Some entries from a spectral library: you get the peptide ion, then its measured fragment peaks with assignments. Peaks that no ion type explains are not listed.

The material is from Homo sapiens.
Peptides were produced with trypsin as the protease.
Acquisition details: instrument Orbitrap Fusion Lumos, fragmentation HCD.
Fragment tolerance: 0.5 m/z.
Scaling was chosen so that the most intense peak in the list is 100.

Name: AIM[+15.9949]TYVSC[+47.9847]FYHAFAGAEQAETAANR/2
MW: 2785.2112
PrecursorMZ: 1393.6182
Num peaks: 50
175.2 19 y1
289.2 29 y2
332.1 14 b3
360.2 38 y3
415.2 17 b4-H2O
431.3 39 y4
433.2 14 b4
532.3 44 y5
533.3 14 y5 isotope
568.4 11 a5
578.3 21 b5-H2O
596.3 12 b5
661.4 24 y6
662.3 9 y6 isotope
695.4 12 b6
732.4 29 y7
733.3 11 y7 isotope
772.7 23 y15^2+
782.4 8 b7
843.4 8 y8-NH3
854.1 12 y16^2+
860.4 30 y8
861.4 12 y8 isotope
927.8 21 y17^2+
989.6 46 y9
990.5 13 y9 isotope
1002.9 12 y18^2+
1060.6 20 y10
1099.6 8 y11-H2O
1100.5 9 y11-NH3
1117.6 93 y11
1118.6 39 y11 isotope
1188.7 100 y12
1189.6 54 y12 isotope
1318.7 8 y13-NH3
1335.8 54 y13
1336.7 32 y13 isotope
1380.7 9 b11
1384.9 8 parent-H2O^2+
1389.8 9 y14-NH3
1406.8 51 y14
1407.7 43 y14 isotope
1543.8 35 y15
1544.8 26 y15 isotope
1598.7 10 b13
1599.8 8 b13 isotope
1706.9 41 y16
1707.9 34 y16 isotope
1853.9 17 y17
1855.0 24 y17 isotope
Est. probability: 0.90